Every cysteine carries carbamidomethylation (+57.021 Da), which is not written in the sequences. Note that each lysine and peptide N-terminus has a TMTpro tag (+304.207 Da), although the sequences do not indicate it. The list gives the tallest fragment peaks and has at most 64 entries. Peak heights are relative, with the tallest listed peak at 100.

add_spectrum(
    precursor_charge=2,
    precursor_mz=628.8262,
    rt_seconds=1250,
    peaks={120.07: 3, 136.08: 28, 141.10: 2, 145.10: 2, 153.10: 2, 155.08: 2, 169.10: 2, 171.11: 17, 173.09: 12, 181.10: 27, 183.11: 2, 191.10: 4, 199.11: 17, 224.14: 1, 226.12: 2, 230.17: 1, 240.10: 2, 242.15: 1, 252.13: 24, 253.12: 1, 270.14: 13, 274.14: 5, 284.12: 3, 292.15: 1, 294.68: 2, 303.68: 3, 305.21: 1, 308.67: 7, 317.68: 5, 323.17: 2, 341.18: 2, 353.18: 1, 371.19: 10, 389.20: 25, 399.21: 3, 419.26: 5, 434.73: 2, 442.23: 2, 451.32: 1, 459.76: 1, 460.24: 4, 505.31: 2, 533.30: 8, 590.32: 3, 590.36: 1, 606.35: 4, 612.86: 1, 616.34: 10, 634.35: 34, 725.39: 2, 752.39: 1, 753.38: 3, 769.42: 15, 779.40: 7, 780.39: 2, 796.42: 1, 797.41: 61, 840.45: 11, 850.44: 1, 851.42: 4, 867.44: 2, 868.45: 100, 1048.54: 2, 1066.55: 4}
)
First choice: NNTYAPTAT (confidence 99%)
Modified residues: only the fixed ones
Molecular formula: C48[13C]7H86N12[15N]2O19
Calculated mass: 1255.6369 Da
Precursor mass error: +0.7 ppm
Bond coverage: 8 of 8
Species: Mus musculus
Cleavage: one end was not made by the enzyme
Peak identities: y1 = 120.07 | immonium Y = 136.08 | internal AP-CO = 141.10 | internal AP = 169.10 | internal PT-CO = 171.11 | y2-H2O = 173.09 | internal PT-H2O = 181.10 | y2 = 191.10 | internal PT = 199.11 | internal APT-H2O = 252.13 | internal APT = 270.14 | y3-H2O = 274.14 | y3 = 292.15 | whole tag = 305.21 | internal APTA = 341.18 | y4-H2O = 371.19 | y4 = 389.20 | b1 = 419.26 | y5-H2O = 442.23 | y5 = 460.24 | a2 = 505.31 | b2 = 533.30 | a3 = 606.35 | b3-H2O = 616.34 | b3 = 634.35 | a4 = 769.42 | b4-H2O = 779.40 | b4-NH3 = 780.39 | b4 = 797.41 | a5 = 840.45 | b5-H2O = 850.44 | b5-NH3 = 851.42 | b5 = 868.45 | b7-H2O = 1048.54 | b7 = 1066.55

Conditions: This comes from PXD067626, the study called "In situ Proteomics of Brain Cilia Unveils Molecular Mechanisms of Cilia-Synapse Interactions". The sample originates from Mus musculus. Conditions of this sample: extract: streptavidin-enriched biotinylated proteins; fraction: fraction 3. Proteins were proteolysed with trypsin. Peptides were fragmented with HCD.